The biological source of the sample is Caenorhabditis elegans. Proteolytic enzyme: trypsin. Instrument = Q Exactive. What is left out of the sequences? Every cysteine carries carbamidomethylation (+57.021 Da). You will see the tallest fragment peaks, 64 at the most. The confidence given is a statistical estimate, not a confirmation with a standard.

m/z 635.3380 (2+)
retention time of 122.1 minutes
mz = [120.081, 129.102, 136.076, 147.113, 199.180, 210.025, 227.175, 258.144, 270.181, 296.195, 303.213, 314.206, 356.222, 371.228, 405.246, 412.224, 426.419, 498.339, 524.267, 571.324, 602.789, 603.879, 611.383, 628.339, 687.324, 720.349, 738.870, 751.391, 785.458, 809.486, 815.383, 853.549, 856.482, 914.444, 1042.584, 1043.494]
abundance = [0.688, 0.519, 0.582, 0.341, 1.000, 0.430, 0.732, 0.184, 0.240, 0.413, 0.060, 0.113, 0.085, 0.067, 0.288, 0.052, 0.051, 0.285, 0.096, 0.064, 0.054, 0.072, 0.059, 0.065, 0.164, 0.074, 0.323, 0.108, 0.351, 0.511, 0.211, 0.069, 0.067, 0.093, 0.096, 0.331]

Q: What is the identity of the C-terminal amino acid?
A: R = arginine.

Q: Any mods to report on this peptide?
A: No.

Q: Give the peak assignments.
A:
y4	524.267
y5	687.324
y6	815.383
y7	914.444
y8	1043.494
b2	227.175
b3	356.222
a2	199.180
immonium F	120.081
immonium Y	136.076

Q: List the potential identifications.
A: LLEVQYFMAR
Est. probability: 99%

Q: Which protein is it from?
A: Golgi apparatus protein 1 homolog (F14E5.2, Q19459), residues 486 to 495.

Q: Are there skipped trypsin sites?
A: None present.